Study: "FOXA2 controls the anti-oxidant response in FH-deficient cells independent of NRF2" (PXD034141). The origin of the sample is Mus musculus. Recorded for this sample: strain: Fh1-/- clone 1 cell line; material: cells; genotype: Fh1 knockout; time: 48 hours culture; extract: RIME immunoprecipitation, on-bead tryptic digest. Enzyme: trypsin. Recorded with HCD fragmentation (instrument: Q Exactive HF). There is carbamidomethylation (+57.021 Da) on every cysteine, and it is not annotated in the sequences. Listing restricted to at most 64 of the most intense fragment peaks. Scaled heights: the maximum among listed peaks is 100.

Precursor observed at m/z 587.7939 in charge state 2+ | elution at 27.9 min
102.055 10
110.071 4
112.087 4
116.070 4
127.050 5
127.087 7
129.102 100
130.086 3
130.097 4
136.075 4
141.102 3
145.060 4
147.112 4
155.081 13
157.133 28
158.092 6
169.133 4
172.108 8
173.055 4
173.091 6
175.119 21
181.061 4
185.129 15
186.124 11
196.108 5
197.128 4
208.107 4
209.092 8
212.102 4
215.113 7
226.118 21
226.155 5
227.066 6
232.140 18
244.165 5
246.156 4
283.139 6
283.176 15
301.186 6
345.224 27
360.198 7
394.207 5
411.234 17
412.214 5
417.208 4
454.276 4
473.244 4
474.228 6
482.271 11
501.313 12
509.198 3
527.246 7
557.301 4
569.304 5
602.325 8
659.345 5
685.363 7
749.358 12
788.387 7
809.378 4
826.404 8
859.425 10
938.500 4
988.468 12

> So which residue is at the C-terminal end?
Residue: arginine (R).

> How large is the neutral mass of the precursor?
From (m/z − 1.00728) × 2 we get 1173.573 Da.

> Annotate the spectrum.
- 175.119: y(1)
- 345.224: y(3)
- 602.325: y(5)
- 749.358: y(6)
- 473.244: y(8)^2
- 173.091: b(2)
- 158.092: y(1)-NH3
- 685.363: y(6)-CH4SO
- 938.500: y(9)-CH4SO
- 155.081: b(2)-H2O
- 212.102: b(3)-H2O
- 102.055: imm E
- 112.087: imm R-NH3

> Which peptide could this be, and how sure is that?
1. ATGPVM[Oxidation]EQAVR | 0.90

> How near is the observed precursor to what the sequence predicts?
The m/z should be 587.7979 in theory, so the error is -6.8 ppm.

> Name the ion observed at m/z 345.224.
The ion observed at m/z 345.224 is y(3). It represents the last 3 residues (AVR), charge 1+.

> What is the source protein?
Probable ATP-dependent RNA helicase DDX56 (Ddx56, Q9D0R4), residues 74 to 84.

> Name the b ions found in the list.
b2.